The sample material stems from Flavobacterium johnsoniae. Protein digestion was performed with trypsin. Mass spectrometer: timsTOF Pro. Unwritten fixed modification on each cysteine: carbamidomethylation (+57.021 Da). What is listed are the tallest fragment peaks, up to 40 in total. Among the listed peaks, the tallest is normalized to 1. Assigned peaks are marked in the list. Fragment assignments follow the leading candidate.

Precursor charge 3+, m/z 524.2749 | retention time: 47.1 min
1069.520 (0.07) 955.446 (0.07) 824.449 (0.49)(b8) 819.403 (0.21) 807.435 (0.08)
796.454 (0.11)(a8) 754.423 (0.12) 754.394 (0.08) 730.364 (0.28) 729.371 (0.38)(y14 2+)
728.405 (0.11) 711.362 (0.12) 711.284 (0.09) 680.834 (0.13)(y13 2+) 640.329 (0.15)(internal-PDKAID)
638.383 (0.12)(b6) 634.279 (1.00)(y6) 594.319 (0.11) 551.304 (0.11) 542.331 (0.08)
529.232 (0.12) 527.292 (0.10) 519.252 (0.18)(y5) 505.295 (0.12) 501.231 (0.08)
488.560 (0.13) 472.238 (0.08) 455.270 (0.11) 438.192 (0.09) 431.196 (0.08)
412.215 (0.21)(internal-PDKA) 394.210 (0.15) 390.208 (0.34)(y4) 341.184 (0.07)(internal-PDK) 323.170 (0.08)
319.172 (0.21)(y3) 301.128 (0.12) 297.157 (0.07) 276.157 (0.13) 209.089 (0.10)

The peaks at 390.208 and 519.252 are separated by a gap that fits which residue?
Observed difference: 129.044. Matching residue: glutamate (E). Residue mass: 129.043.

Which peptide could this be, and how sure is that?
LPDKAIDALDEAGSR, probability 99%

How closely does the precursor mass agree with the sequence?
Expected m/z 524.2739; deviation +1.9 ppm.

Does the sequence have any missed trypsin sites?
1, after K4.

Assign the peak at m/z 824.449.
Identity of m/z 824.449: b8 - the first 8 residues (LPDKAIDA), charge 1+.

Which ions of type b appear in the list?
b6 and b8.